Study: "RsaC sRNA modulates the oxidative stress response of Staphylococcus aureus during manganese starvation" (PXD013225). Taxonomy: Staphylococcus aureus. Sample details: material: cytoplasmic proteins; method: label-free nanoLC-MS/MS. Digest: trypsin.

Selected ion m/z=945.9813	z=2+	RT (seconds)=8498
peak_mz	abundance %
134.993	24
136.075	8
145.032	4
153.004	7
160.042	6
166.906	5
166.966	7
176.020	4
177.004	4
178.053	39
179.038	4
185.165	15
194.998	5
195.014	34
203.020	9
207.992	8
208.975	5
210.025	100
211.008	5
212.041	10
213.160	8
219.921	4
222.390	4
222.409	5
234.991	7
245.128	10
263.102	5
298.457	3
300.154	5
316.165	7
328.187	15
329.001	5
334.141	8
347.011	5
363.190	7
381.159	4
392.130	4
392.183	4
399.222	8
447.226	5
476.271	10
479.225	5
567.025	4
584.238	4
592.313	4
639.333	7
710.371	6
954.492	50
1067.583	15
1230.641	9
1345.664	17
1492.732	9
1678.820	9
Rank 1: VLDAFDYIPFAYLTDK
Reliability: 0.99
Modified residues: none; Calculated mass: 1889.9451 Da; Mass error: +1.5 ppm; Bonds covered: 11 of 15; Order not shown by the fragments: V1-L2, P9-F10, T14-K16
Assigned peaks: 136.075 = immonium Y, 185.165 = a2, 213.160 = b2, 300.154 = int(LDA), 316.165 = int(PFA), 328.187 = b3, 334.141 = int(DAF), 363.190 = y3, 392.183 = int(DYI), 399.222 = b4, 447.226 = int(LDAF), 476.271 = y4, 479.225 = int(PFAY), 592.313 = int(PFAYL), 639.333 = y5, 710.371 = y6, 954.492 = y8, 1067.583 = y9, 1230.641 = y10, 1345.664 = y11, 1492.732 = y12